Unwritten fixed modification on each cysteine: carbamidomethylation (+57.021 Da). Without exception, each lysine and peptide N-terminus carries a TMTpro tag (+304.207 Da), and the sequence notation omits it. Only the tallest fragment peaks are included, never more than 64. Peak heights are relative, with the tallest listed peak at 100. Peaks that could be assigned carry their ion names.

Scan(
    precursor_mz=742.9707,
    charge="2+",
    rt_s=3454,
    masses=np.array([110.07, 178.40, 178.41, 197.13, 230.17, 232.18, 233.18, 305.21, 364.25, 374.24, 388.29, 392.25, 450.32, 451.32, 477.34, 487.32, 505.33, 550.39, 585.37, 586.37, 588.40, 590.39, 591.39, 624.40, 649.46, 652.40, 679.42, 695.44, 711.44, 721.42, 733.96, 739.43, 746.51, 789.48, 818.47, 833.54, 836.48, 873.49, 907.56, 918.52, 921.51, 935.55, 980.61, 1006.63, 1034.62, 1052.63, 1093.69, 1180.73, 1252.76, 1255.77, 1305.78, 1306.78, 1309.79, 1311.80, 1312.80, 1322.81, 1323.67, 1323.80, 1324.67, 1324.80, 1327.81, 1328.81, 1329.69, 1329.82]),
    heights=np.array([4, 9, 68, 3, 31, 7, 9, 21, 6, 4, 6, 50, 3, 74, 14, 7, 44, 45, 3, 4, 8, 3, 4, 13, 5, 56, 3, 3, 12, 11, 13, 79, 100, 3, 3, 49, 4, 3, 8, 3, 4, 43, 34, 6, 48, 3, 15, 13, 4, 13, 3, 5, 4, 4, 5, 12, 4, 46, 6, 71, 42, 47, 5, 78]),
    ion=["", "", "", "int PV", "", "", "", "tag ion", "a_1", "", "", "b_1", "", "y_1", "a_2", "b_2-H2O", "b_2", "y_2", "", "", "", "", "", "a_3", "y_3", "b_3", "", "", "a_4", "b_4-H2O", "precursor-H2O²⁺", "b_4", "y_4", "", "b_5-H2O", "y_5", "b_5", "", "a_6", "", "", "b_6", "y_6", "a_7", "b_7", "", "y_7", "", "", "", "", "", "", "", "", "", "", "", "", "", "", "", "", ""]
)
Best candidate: SIFSPVVK
Estimated probability: 0.99
Close rivals: none found
Elemental formula: C58[13C]14H119N11[15N]4O17; Calculated monoisotopic mass: 1483.9259 Da; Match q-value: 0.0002; Source protein: Myoferlin (MYOF, Q9NZM1)

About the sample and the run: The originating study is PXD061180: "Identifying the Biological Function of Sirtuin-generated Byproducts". Sample origin: Homo sapiens. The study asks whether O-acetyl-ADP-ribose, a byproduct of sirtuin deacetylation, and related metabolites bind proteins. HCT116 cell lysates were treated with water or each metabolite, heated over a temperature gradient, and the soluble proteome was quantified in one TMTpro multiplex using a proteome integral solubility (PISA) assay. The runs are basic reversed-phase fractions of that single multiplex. Sample details: strain: HCT116; material: cell lysate; extract: soluble fraction after 48-58 °C heat gradient; multiplexed treatments: water control, O-acetyl-ADP-ribose, ADP-ribose, nicotinamide, NAD, AMP (1 mM each). The proteins had been digested by trypsin. Spectra from Orbitrap Fusion Lumos, fragmentation method HCD.